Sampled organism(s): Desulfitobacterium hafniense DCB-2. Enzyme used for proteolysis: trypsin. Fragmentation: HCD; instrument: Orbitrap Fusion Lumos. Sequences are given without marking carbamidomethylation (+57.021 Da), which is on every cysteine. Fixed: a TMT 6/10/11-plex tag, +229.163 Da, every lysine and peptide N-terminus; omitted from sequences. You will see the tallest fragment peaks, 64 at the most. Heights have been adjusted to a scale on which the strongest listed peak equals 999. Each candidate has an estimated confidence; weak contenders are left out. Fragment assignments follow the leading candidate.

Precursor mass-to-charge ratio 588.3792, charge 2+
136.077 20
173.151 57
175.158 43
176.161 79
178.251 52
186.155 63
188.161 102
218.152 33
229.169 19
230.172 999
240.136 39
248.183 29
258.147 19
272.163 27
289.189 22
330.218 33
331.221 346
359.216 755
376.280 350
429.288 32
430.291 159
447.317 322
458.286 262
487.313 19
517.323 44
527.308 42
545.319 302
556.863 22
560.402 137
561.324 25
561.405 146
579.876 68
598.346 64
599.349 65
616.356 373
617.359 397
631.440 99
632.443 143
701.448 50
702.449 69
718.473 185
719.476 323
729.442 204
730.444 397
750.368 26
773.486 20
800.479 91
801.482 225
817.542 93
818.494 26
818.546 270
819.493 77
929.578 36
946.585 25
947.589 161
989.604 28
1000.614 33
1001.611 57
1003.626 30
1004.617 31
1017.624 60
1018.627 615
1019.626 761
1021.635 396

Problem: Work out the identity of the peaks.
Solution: whole tag at 230.172; internal-VSA-18 at 240.136; internal-VSA at 258.147; internal-SAL at 272.163; a1 at 331.221; b1 at 359.216; y1 at 376.280; a2 at 430.291; y2 at 447.317; b2 at 458.286; a3 at 517.323; b3-18 at 527.308; b3 at 545.319; y3 at 560.402; b4-18 at 598.346; b4 at 616.356; y4 at 631.440; y5-17 at 701.448; y5 at 718.473; b5 at 729.442; b6 at 800.479; y6 at 817.542

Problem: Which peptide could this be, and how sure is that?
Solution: EVSALAK
ID confidence: 0.99

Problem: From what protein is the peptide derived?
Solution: Tryptophanase (tnaA, Q24Q61), residues 206 to 212.

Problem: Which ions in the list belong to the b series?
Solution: b1, b2, b3, b4, b5 and b6.

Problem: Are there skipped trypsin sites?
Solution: None.